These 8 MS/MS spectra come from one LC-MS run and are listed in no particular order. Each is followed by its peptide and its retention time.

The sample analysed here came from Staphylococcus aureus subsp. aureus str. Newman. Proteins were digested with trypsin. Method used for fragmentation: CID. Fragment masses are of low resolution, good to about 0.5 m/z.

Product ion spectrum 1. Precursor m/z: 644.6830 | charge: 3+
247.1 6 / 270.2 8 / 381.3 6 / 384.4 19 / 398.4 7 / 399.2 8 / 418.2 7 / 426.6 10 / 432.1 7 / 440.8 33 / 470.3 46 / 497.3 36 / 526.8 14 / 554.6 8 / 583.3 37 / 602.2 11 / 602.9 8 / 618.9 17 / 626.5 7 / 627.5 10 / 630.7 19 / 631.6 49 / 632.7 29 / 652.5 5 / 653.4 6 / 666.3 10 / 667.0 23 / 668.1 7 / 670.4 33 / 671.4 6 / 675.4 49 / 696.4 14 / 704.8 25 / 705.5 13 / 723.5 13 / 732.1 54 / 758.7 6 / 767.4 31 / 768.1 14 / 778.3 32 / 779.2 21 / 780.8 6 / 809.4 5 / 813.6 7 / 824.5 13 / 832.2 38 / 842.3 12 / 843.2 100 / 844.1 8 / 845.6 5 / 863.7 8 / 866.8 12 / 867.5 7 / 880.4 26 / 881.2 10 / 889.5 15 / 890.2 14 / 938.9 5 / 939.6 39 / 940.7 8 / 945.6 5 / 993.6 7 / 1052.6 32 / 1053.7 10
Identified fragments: 270.2: y2, 399.2: y3, 470.3: y4, 696.4: y6, 824.5: y7, 939.6: y8, 1052.6: y9, 526.8: y9++, 631.6: y11++, 602.2: y15+++, 670.4: b5, 384.4: b6++, 880.4: b7, 440.8: b7++, 993.6: b8, 497.3: b8++, 554.6: b9++, 618.9: b10++, 675.4: b11++, 732.1: b12++, 832.2: b14++, 889.5: b15++, 381.3: y3-H2O, 653.4: b5-NH3, 583.3: y5 or y10++, 767.4: b6 or b13++, 671.4: b5 isotope, 881.2: b7 isotope, 940.7: y8 isotope, 1053.7: y9 isotope
Sequences that fit:
1) QHIYQPLIDQLLAEDK(+8) | near certain, 99%
Recorded at 115.6 min

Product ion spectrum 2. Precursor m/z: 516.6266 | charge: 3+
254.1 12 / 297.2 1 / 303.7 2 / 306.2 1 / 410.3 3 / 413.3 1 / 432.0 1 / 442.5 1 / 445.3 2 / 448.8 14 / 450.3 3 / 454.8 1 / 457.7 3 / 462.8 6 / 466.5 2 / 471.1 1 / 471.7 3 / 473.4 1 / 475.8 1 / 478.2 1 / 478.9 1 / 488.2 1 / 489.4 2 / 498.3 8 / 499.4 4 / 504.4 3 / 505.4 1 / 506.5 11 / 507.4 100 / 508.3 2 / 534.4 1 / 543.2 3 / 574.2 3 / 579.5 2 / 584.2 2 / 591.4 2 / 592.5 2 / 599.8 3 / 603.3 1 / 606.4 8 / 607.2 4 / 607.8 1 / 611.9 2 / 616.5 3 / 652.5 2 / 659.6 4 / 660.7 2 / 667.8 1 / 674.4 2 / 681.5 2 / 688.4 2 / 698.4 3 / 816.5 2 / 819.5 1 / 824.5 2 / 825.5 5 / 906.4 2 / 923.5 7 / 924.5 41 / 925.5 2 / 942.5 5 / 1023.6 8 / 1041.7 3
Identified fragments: 410.3: y4, 507.4: y5, 254.1: y5++, 606.4: y6, 303.7: y6++, 599.8: y11++, 942.5: b8, 471.7: b8++, 1041.7: b9, 489.4: y5-H2O, 448.8: y12-H2O+++, 445.3: b4-H2O, 574.2: b5-H2O, 924.5: b8-H2O, 1023.6: b9-H2O, 508.3: y5 isotope, 925.5: b8-H2O isotope
Sequences that fit:
1) EGYLEK(+8)DVVPIAAK(+8) | near certain, 99%
Recorded at 75.3 min

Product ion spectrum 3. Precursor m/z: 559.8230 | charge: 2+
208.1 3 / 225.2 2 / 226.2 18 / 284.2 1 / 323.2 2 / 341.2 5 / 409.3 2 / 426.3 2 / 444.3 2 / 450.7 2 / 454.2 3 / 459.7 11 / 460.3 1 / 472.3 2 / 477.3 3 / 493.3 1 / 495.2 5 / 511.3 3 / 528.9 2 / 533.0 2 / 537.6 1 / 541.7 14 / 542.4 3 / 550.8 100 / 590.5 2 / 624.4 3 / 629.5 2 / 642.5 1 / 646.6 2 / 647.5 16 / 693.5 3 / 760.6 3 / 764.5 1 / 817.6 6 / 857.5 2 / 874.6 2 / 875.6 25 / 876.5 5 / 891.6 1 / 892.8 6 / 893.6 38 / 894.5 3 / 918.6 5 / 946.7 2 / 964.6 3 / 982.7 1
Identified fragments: 226.2: y2, 477.3: y4, 647.5: y6, 817.6: y8, 918.6: y9, 459.7: y9++, 472.3: b5, 893.6: b9, 964.6: b10, 629.5: y6-H2O, 454.2: b5-H2O, 511.3: b6-H2O, 624.4: b7-H2O, 875.6: b9-H2O, 550.8: prec-H2O++, 894.5: b9 isotope
Sequences that fit:
1) EATGLGLK(+8)DAK(+8) | near certain, 99%
Recorded at 34.1 min

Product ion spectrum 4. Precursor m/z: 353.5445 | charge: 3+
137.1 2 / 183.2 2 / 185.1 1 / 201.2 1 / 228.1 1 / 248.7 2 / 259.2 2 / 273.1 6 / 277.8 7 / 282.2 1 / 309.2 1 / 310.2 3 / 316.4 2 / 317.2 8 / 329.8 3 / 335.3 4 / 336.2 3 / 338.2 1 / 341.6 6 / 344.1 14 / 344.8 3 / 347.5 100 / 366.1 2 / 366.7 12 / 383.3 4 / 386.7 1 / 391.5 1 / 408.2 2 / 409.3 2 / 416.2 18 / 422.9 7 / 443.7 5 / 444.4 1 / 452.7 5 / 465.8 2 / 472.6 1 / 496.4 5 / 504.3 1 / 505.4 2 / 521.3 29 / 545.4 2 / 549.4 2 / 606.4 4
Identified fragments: 383.3: y4, 496.4: y5, 317.2: y6++, 366.7: y7++, 416.2: y8++, 452.7: b9++, 310.2: b3-NH3, 408.2: b4-H2O, 347.5: prec-H2O+++
Sequences that fit:
1) QVVVHINGGK(+8) | near certain, 99%
Recorded at 28.7 min

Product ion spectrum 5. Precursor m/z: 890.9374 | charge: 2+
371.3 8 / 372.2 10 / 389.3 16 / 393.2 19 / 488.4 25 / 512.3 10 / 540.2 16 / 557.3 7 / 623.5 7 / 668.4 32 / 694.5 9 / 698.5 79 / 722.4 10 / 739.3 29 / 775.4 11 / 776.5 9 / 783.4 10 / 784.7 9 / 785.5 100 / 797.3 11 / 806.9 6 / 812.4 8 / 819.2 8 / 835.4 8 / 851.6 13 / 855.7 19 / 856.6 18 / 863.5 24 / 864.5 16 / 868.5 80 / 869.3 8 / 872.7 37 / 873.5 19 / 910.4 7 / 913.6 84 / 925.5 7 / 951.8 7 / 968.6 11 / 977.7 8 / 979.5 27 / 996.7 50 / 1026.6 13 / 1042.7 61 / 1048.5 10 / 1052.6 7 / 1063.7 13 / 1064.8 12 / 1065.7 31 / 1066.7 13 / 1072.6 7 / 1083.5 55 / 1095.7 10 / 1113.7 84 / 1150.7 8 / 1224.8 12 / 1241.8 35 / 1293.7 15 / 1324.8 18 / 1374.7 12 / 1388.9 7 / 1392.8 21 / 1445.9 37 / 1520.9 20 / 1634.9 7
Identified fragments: 389.3: y3, 488.4: y4, 698.5: y6, 785.5: y7, 856.6: y8, 913.6: y9, 1042.7: y10, 1113.7: y11, 557.3: y11++, 1241.8: y12, 1388.9: y13, 1445.9: y14, 797.3: y15++, 393.2: b3, 540.2: b4, 668.4: b5, 739.3: b6, 868.5: b7, 925.5: b8, 996.7: b9, 1083.5: b10, 1293.7: b12, 1392.8: b13, 1520.9: b14, 1634.9: b15, 371.3: y3-H2O, 372.2: y3-NH3, 1095.7: y11-H2O, 1224.8: y12-NH3, 722.4: b6-NH3, 851.6: b7-NH3, 979.5: b9-NH3, 1374.7: b13-H2O, 512.3: a4, 869.3: b7 isotope
Sequences that fit:
1) (cam)-MFGFQAEGASPIVQNK | very likely, 90%
Recorded at 102.8 min

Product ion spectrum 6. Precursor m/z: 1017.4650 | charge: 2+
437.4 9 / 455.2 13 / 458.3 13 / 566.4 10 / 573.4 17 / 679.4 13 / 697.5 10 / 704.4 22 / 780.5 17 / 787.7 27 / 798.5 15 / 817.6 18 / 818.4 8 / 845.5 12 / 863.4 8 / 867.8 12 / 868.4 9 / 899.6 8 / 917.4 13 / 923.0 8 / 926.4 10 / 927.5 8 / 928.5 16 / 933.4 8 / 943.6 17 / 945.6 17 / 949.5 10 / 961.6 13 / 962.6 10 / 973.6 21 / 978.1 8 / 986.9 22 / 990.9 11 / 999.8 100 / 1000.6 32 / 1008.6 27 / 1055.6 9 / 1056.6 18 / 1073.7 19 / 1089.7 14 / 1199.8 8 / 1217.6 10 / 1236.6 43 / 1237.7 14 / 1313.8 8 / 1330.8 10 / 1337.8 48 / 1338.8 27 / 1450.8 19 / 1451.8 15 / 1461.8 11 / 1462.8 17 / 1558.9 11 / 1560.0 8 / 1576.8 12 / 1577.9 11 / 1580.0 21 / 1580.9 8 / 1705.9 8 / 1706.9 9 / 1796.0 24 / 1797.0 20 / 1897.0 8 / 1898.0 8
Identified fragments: 458.3: y4, 573.4: y5, 704.4: y6, 817.6: y7, 945.6: y8, 1073.7: y9, 1236.6: y10, 1337.8: y11, 1450.8: y12, 1580.0: y13, 1796.0: y15, 1897.0: y16, 455.2: b4, 697.5: b6, 798.5: b7, 961.6: b8, 1089.7: b9, 1217.6: b10, 1330.8: b11, 1461.8: b12, 1576.8: b13, 1705.9: b14, 928.5: y8-NH3, 1055.6: y9-H2O, 1056.6: y9-NH3, 437.4: b4-H2O, 566.4: b5-H2O, 679.4: b6-H2O, 780.5: b7-H2O, 943.6: b8-H2O, 1199.8: b10-H2O, 1313.8: b11-NH3, 1008.6: prec-H2O++, 818.4: y7 isotope, 962.6: b8 isotope, 1237.7: y10 isotope, 1338.8: y11 isotope, 1451.8: y12 isotope, 1577.9: b13 isotope, 1580.9: y13 isotope, 1706.9: b14 isotope, 1797.0: y15 isotope, 1898.0: y16 isotope
Sequences that fit:
1) HTTDELTYQQLMDESSK(+8) | near certain, 99%
Recorded at 82.0 min

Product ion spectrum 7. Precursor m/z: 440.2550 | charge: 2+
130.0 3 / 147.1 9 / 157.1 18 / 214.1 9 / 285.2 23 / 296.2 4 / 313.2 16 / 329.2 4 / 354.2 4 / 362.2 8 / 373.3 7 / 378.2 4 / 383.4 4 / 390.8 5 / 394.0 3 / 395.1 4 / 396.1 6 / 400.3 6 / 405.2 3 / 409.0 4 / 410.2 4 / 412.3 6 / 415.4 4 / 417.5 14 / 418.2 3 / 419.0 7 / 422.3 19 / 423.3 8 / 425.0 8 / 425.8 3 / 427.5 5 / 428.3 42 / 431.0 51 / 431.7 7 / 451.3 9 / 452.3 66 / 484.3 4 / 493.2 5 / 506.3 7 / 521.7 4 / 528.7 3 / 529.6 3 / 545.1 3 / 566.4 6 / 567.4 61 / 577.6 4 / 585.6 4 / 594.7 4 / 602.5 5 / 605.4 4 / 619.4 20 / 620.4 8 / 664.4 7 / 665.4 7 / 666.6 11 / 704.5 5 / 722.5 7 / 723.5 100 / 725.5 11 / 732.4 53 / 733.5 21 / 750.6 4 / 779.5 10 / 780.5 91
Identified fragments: 452.3: y4, 567.4: y5, 666.6: y6, 723.5: y7, 780.5: y8, 157.1: b2, 214.1: b3, 313.2: b4, 428.3: b5, 725.5: b8, 400.3: a5, 431.0: prec-H2O++
Sequences that fit:
1) VGGVDPSIK(+8) | near certain, 99%
Recorded at 39.9 min

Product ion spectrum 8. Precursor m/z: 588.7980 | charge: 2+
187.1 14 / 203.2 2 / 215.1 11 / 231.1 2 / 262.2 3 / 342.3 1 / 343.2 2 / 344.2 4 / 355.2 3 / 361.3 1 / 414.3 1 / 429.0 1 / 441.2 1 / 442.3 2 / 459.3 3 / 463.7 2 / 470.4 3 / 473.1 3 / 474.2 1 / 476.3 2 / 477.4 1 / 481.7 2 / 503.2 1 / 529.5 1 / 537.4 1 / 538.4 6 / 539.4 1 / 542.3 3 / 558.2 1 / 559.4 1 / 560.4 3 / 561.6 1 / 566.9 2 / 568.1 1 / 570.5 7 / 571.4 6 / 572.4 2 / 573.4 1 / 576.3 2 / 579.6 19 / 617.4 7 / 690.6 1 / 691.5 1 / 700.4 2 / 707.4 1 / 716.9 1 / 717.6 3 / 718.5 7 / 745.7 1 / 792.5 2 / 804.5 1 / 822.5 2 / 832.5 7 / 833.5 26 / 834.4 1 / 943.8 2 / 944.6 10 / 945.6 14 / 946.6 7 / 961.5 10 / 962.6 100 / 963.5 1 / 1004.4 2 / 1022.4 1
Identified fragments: 355.2: y3, 470.4: y4, 617.4: y5, 718.5: y6, 833.5: y7, 962.6: y8, 481.7: y8++, 538.4: y9++, 215.1: b2, 344.2: b3, 459.3: b4, 560.4: b5, 822.5: b7, 944.6: y8-H2O, 945.6: y8-NH3, 542.3: b5-H2O, 187.1: a2, 579.6: prec-H2O++, 561.6: b5 isotope, 834.4: y7 isotope, 946.6: y8-NH3 isotope, 963.5: y8 isotope
Sequences that fit:
1) TLEDTFDSIK(+8) | near certain, 99%
Recorded at 92.8 min